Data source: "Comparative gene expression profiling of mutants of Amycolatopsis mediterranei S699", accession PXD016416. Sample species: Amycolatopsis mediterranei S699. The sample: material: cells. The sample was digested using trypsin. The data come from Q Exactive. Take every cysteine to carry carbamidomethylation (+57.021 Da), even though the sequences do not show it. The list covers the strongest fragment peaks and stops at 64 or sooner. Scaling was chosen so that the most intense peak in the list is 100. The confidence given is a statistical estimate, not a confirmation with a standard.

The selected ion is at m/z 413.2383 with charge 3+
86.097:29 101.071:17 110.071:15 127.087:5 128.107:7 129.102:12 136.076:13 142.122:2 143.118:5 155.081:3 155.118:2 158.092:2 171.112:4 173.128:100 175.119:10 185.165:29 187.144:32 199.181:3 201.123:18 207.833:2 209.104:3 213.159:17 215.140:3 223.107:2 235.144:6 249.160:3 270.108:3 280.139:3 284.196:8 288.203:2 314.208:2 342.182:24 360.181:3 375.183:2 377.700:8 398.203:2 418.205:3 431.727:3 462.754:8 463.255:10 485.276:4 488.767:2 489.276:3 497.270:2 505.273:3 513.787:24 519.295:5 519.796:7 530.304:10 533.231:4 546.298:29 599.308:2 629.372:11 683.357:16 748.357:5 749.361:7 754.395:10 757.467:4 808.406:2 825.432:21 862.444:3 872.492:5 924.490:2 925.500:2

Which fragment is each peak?
y1 +R (175.119), y2 +L (288.203), y4 +NS (489.276), y5 +G (546.298), y6 +H (683.357), y6++ (342.182), y7 +A (754.395), y7++ (377.700), y8 +A (825.432), y9++ +V (462.754), y10++ +L (519.295), b2 +TV (201.123), b3 +L (314.208), y1-NH3 (158.092), y8-NH3 (808.406), a2 (173.128), int VA-CO (143.118), int VA (171.112), int VL-CO (185.165), int AH (209.104), int VL (213.159), int AAH (280.139), int LVA (284.196), imm L/I (86.097), imm H (110.071)

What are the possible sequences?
{"TVLVAAHGNSLR": 0.99}

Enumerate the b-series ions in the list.
b2 and b3.

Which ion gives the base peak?
At m/z 173.128: a2, corresponding to the first 2 residues (TV), charge 1+, minus CO.

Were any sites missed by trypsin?
No missed cleavages.